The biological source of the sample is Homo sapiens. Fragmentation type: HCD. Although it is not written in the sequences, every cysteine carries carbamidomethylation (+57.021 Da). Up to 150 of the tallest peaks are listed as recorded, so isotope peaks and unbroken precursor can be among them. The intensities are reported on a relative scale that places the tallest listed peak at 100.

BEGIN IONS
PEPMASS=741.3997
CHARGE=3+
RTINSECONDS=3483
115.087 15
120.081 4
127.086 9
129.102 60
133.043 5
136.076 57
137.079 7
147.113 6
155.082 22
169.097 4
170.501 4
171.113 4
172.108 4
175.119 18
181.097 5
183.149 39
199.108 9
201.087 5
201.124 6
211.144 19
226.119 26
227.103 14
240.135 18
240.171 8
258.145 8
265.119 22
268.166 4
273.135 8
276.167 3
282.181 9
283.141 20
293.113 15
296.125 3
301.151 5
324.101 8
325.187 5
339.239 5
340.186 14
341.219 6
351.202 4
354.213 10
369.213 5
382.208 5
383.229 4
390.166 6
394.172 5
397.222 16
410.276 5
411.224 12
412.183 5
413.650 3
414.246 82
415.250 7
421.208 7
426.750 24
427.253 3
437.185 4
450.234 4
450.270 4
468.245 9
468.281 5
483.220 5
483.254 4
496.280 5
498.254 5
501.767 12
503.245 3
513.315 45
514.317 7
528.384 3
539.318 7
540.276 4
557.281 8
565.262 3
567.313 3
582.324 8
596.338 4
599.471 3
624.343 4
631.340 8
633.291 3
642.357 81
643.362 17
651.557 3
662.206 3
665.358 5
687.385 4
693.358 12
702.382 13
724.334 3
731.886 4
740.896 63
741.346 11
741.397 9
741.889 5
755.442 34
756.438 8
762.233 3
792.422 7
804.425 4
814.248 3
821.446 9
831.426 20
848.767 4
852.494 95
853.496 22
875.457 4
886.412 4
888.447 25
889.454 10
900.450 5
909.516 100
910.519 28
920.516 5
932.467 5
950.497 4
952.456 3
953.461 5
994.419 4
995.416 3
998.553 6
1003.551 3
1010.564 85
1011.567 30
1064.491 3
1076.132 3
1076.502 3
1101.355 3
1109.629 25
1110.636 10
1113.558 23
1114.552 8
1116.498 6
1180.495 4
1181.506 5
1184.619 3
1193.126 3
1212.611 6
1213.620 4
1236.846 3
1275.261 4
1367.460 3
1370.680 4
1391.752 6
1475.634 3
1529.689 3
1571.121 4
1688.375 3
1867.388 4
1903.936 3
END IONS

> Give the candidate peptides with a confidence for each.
{"YEKPLAEGPQVTGPIEVPAAR": "confident"}

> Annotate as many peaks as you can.
int(GP-CO) 127.086, imm Y 136.076, imm Y 13C 137.079, int(GP) 155.082, int(PA) 169.097, y1 175.119, int(PL-CO) 183.149, int(AE) 201.087, int(VT) 201.124, int(PL) 211.144, int(PQ) 226.119, int(PAA) 240.135, int(EK) 258.145, a2 265.119, int(GPI) 268.166, int(PLA) 282.181, int(GPQ) 283.141, b2 293.113, int(PQV) 325.187, int(KPL) 339.239, int(PIE) 340.186, int(TGPI) 369.213, int(GPQV) 382.208, y4-NH3 397.222, int(KPLA) 410.276, int(PLAE) 411.224, int(EGPQ) 412.183, y4 414.246, y4 13C 415.250, b3 421.208, y8 2+ 426.750, y8 2+ 13C 427.253, int(PLAEG) 468.245, int(EKPL) 468.281, int(PQVTG) 483.254, y5 513.315, y5 13C 514.317, b10 2+ 557.281, y6-H2O 624.343, b5 631.340, y6 642.357, y6 13C 643.362, y14-H2O 2+ 687.385, b6 702.382, precursor 3+ 741.397, y7 755.442, b7 831.426, y8 852.494, y8 13C 853.496, b8 888.447, b8 13C 889.454, y9 909.516, y9 13C 910.519, y10 1010.564, y10 13C 1011.567, y11 1109.629, y11 13C 1110.636, b10 1113.558, b10 13C 1114.552